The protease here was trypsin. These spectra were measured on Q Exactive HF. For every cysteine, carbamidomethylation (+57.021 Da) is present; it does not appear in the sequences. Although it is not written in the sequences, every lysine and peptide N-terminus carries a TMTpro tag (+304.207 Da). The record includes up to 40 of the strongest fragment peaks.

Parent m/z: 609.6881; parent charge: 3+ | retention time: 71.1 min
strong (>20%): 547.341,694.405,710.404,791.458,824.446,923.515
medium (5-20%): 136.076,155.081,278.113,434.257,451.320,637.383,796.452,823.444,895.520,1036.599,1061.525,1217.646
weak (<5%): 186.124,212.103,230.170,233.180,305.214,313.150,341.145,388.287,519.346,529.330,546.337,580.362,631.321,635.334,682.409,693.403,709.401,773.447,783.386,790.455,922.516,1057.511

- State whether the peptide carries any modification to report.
  No, none.

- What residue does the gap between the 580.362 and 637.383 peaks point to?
  Gap of 57.021 observed, consistent with residue mass 57.021 for glycine (G).

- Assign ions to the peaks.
    136.08 Imm-Y
  155.08 int. PG
  212.10 int. PGG
  278.11 int. YN
  305.21 intact tag
  341.15 int. PGGE
  434.26 b_1
  451.32 y_1
  519.35 a_2
  529.33 b_2-H2O
  547.34 b_2
  580.36 y_2
  637.38 y_3
  682.41 a_3
  694.41 y_4
  710.40 b_3
  773.45 y_5-H2O
  791.46 y_5
  796.45 a_4
  824.45 b_4
  895.52 a_5
  923.52 b_5
  1036.60 b_6

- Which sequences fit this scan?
  ELYNVLPGGEK (very high)

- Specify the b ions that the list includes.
  b1, b2, b3, b4, b5 and b6.

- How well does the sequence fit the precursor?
  From the calculated m/z, 609.6884, an error of -0.6 ppm follows.

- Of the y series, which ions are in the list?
  y1, y2, y3, y4 and y5.